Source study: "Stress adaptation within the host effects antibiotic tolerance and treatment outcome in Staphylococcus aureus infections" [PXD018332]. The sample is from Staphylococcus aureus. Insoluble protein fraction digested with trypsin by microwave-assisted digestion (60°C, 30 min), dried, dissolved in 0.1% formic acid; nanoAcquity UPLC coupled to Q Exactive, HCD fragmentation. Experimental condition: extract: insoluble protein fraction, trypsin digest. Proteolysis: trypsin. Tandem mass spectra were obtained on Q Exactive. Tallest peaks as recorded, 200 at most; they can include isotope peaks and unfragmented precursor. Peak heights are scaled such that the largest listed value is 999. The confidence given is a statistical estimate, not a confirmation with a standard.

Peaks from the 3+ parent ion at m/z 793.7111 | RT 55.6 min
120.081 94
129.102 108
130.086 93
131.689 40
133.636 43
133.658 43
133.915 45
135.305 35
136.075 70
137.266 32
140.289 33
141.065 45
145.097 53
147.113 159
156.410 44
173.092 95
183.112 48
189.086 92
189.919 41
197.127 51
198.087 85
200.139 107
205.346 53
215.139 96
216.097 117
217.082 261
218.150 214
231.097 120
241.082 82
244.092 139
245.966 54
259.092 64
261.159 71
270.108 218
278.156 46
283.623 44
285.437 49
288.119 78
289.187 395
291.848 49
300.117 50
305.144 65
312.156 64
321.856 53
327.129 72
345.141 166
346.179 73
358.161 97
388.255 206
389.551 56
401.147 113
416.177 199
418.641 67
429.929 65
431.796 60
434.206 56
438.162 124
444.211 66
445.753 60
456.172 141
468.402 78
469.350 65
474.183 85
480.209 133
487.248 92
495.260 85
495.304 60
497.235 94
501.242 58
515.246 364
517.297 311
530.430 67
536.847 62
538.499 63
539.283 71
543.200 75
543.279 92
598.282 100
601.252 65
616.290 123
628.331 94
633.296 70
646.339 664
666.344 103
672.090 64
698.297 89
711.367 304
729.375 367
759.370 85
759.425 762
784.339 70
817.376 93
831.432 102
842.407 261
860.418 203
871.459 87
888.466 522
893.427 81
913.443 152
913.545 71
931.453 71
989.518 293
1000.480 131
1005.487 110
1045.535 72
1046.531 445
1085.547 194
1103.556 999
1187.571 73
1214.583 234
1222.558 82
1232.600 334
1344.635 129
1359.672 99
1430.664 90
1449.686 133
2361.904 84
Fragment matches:
m/z 147.113: y1
m/z 218.150: y2
m/z 289.187: y3
m/z 145.097: y3^2+
m/z 388.255: y4
m/z 517.297: y5
m/z 646.339: y6
m/z 759.425: y7
m/z 888.466: y8
m/z 989.518: y9
m/z 495.260: y9^2+
m/z 1046.531: y10
m/z 1103.556: y11
m/z 1232.600: y12
m/z 173.092: b2
m/z 288.119: b3
m/z 416.177: b4
m/z 515.246: b5
m/z 616.290: b6
m/z 729.375: b7
m/z 860.418: b8
m/z 931.453: b9
m/z 129.102: y1-18
m/z 130.086: y1-17
m/z 200.139: y2-18
m/z 628.331: y6-18
m/z 1085.547: y11-18
m/z 543.279: y11-18^2+
m/z 1214.583: y12-18
m/z 1430.664: y14-18
m/z 270.108: b3-18
m/z 497.235: b5-18
m/z 598.282: b6-18
m/z 711.367: b7-18
m/z 842.407: b8-18
m/z 913.443: b9-18
m/z 1000.480: b10-18
m/z 487.248: a5
m/z 189.086: TD-28 internal
m/z 197.127: TL-18 internal
m/z 198.087: GGT-18 internal
m/z 215.139: TL internal
m/z 216.097: GGT internal
m/z 217.082: TD internal
m/z 231.097: TE internal
m/z 241.082: EE-18 internal
m/z 244.092: DQ internal
m/z 259.092: EE internal
m/z 327.129: TDQ-18 internal
m/z 345.141: TDQ internal
m/z 346.179: TLM internal
m/z 358.161: EEV internal
m/z 444.211: TDQV internal
Ranking: {"ATDQVTLMASEEGGTEIEEVAAK": "99%"}
Formula: C98H163N25O41S; Monoisotopic mass: 2378.1159 Da; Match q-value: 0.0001; Protein match: Succinate--CoA ligase [ADP-forming] subunit beta (sucC, P66871); Protein's organism: Staphylococcus aureus; Precursor neutral mass: 2378.111 Da